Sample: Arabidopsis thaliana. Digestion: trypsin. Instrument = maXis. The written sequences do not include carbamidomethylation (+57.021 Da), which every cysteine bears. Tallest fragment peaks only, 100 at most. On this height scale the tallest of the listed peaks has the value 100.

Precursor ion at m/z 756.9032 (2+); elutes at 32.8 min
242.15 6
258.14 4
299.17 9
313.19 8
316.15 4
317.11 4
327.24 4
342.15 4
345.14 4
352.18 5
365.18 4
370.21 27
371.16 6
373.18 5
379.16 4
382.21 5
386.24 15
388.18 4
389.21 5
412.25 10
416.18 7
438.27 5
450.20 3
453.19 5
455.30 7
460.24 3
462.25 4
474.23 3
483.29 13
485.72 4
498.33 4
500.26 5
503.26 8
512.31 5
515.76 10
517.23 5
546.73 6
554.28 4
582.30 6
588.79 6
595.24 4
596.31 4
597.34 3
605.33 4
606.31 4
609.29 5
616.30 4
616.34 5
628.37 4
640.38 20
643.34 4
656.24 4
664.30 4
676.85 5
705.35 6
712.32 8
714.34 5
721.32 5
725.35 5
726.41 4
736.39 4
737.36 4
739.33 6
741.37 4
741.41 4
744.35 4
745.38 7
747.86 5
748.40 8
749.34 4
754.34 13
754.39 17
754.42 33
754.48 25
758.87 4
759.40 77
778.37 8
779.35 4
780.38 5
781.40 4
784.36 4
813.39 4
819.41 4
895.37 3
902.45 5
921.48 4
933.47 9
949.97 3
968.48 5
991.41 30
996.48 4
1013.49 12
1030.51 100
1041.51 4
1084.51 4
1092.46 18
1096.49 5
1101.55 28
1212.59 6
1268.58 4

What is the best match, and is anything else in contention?
#1 IGIQAPSTEINNQK [0.99]

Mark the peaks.
y3: 389.21
y4: 503.26
y5: 616.34
y6: 745.38
y8: 933.47
y9: 1030.51
y9²⁺: 515.76
y10: 1101.55
b4: 412.25
b5: 483.29
y9-NH3: 1013.49
y10-NH3: 1084.51
y11-NH3: 1212.59
y11-H2O²⁺: 606.31
a5: 455.30
precursor-NH3²⁺: 748.40
internal GIQ: 299.17
internal GIQA: 370.21

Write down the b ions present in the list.
b4 and b5.

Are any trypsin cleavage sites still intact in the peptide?
No missed sites.